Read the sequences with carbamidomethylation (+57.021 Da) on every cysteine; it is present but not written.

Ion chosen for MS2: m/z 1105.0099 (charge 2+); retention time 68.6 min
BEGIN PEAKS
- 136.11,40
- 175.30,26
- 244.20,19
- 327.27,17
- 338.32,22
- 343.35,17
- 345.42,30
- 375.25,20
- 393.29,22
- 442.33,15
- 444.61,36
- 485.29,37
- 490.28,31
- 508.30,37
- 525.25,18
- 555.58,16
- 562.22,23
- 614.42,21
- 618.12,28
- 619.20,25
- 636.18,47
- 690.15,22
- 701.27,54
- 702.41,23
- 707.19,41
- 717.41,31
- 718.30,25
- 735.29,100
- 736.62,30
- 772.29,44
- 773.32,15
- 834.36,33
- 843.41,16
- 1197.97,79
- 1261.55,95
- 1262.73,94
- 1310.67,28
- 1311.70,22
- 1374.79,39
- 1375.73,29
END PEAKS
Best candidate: AGYTDQVVIGM(ox)DVAASEFYR with an M+1 precursor [0.85]; something else [0.15]
PTMs: oxidation on M11; Share of listed intensity explained: 66%; Backbone bonds with an ion: 13 of 19; Order taken from the database: A1-T4, G10-V13
Peak identities: 136.11: imm(Y), 175.30: y1, 338.32: y2, 375.25: b4-18, 393.29: b4, 485.29: y3, 490.28: b5-18, 508.30: b5, 614.42: y4, 618.12: b6-18, 636.18: b6, 701.27: y5, 702.41: y5 iso1, 717.41: b7-18, 735.29: b7, 772.29: y6, 773.32: y6 iso1, 834.36: b8, 843.41: y7, 1261.55: y11, 1262.73: y11 iso1, 1374.79: y12, 1375.73: y12 iso1

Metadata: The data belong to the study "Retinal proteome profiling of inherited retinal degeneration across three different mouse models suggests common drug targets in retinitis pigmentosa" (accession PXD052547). Sample organism: Mus musculus. Experimental condition: material: retina; genotype: RhoP23H/WT heterozygous; health: retinitis pigmentosa model (autosomal dominant). Proteolytic enzyme: trypsin. MS2 spectra: HCD, acquired on Orbitrap Fusion Lumos. The fragment scans are low resolution (about ±0.5 m/z).